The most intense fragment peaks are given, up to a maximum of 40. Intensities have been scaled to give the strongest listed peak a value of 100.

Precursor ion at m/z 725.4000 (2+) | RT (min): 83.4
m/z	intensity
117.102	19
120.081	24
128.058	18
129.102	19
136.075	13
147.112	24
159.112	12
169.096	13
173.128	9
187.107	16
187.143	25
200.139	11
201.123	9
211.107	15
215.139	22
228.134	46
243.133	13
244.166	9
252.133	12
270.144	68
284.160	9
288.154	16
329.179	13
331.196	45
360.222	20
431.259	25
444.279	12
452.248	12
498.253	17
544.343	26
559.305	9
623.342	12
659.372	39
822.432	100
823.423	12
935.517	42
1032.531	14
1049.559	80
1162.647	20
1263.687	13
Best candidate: VSTLNLYDIANVK [confident, 99%]
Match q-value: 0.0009
Measured neutral mass: 1448.785 Da
Termini: one end was not made by the enzyme
Fragment matches: 129.102 y1-H2O, 136.075 Y immonium, 147.112 y1, 159.112 a2, 169.096 b2-H2O, 187.107 b2, 187.143 internal TL-CO, 200.139 internal LN-CO, 215.139 internal TL, 228.134 internal LN, 270.144 b3-H2O, 288.154 b3, 329.179 internal TLN, 360.222 y3, 431.259 y4, 498.253 b5-NH3, 544.343 y5, 623.342 y11-H2O 2+, 659.372 y6, 822.432 y7, 935.517 y8, 1032.531 y9-NH3, 1049.559 y9, 1162.647 y10, 1263.687 y11

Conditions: This one is from Marchantia polymorpha. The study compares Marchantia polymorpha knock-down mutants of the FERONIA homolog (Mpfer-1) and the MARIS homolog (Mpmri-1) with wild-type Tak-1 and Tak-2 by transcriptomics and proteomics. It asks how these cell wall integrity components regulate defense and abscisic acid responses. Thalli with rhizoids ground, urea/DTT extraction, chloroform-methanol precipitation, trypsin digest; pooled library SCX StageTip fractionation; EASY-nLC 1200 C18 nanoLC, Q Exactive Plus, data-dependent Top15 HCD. Sample details: run type: fraction series; material: thallus with rhizoids; pooled conditions: Tak-1, Tak-2, Mpfer-1, Mpmri-1; extract: strong cation exchange fractionation; fraction: SCX fraction 6. The peptides result from digestion with trypsin. Instrument: Q Exactive Plus; fragmentation: HCD.